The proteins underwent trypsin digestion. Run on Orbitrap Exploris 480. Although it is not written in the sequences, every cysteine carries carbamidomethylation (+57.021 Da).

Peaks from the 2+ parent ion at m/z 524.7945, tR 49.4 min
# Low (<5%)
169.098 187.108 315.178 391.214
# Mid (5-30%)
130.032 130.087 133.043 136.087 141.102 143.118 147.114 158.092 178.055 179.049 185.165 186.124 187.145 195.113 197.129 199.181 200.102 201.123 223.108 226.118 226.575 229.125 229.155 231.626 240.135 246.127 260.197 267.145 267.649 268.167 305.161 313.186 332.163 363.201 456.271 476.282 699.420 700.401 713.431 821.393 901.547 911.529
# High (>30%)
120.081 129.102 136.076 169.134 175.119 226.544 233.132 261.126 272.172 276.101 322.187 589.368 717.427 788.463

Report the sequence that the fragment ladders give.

The precursor is at m/z 524.7945, its charge is 2+, and its neutral mass is 1047.574 Da.

y ions read from the C-terminal end; the starting point is water plus a proton (19.018):
y1 175.119: +156.101 = R
y3 363.201: +188.082 = a mass that would fit S + T
y4 476.282: +113.081 = L/I
y5 589.368: +113.086 = L/I
y6 717.427: +128.059 = Q
y7 788.463: +71.036 = A
y8 901.547: +113.084 = L/I
How far from the last y ion to MH+? 147.03 = M(+15.99)

b series, reading in from the N-terminus, initial value a proton (1.007):
b2 261.126: +260.119 = a mass that would fit L/I + M(+15.99), or P + Y
b3 332.163: +71.037 = A

Combined: M(+15.99)LAQLL<188.082>R. These steps give only the mass of each gap. L stands for leucine or isoleucine, which have the same mass.

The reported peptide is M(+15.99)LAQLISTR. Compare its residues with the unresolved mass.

Gap 188.082 -> ST (188.080)
The peptide's calculated mass is 1047.575 Da.

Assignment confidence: 99%
Peak labels: 175.119 = y1 +R, 363.201 = y3 +ST, 476.282 = y4 +I, 589.368 = y5 +L, 717.427 = y6 +Q, 788.463 = y7 +A, 901.547 = y8 +L, 261.126 = b2 +M(+15.99)L, 332.163 = b3 +A, 158.092 = y1-NH3, 699.420 = y6-H2O, 700.401 = y6-NH3, 197.129 = b2-CH4SO, 268.167 = b3-CH4SO, 233.132 = a2, 313.186 = internal LAQ